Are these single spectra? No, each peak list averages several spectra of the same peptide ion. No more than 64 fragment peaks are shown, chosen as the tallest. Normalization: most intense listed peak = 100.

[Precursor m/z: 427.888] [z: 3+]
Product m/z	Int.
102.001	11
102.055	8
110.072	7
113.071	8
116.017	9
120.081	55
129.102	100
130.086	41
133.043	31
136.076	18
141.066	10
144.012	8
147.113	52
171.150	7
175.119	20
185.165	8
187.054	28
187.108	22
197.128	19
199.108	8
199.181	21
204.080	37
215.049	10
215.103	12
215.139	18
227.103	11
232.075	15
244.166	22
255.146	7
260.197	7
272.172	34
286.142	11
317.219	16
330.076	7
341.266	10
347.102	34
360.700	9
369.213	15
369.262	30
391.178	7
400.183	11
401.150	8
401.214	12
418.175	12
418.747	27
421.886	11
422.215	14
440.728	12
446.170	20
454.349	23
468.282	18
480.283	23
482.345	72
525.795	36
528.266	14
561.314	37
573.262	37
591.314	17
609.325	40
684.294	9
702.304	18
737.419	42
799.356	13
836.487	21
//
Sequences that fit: {"C(+57.02)ADVVKEYGIK": 0.99}
PTMs: carbamidomethylation on C1 | Calculated monoisotopic mass: 1280.6435 Da | Intensity explained: 55% | Bond coverage: 10 of 10 | Order not shown by the fragments: none
Fragment matches: 102.055 immonium E; 129.102 y1-H2O+; 130.086 y1-NH3+; 133.043 a1+; 136.076 immonium Y; 147.113 y1+; 187.108 int. DV-CO; 204.080 a2+; 215.103 int. DV; 232.075 b2+; 260.197 y2+; 286.142 int. ADV; 317.219 y3+; 347.102 b3+; 360.700 y6-NH3++; 369.213 y6++; 418.175 a4+; 418.747 y7++; 421.886 prec-H2O+++; 422.215 prec-NH3+++; 446.170 b4+; 468.282 y8++; 480.283 y4+; 525.795 y9++; 561.314 y10++; 591.314 y5-H2O+; 609.325 y5+; 737.419 y6+; 836.487 y7+

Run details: The sample comes from Escherichia coli. Fragmentation was carried out by HCD.